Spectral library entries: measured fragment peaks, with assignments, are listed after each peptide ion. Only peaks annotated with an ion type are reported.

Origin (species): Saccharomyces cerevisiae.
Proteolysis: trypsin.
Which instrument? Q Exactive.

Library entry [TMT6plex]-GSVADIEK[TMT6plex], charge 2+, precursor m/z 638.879
187.108 22 internal SV
230.171 938 intact tag
259.198 50 a1
287.192 108 b1
346.230 105 a2
374.225 253 b2
376.277 439 y1
445.298 165 a3
473.293 193 b3
487.311 32 y2-H2O
505.320 204 y2
516.336 24 a4
544.330 155 b4
618.404 399 y3
629.875 70 prec-H2O^2
641.346 16 b5-H2O
659.358 999 b5
733.431 139 y4
744.445 27 a6
772.442 194 b6
804.468 213 y5
873.489 56 a7
901.484 227 b7
903.534 76 y6
990.570 63 y7
Confidence: 99%

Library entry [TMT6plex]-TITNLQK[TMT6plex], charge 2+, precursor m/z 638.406
230.171 999 intact tag
303.223 68 a1
331.219 163 b1
376.277 314 y1
416.309 30 a2
444.303 73 b2
504.335 88 y2
545.351 54 b3
617.420 64 y3
629.897 37 prec-NH3^2
659.394 107 b4
731.464 44 y4
744.484 35 a5
772.480 68 b5
832.512 78 y5
945.594 40 y6
Confidence: 99%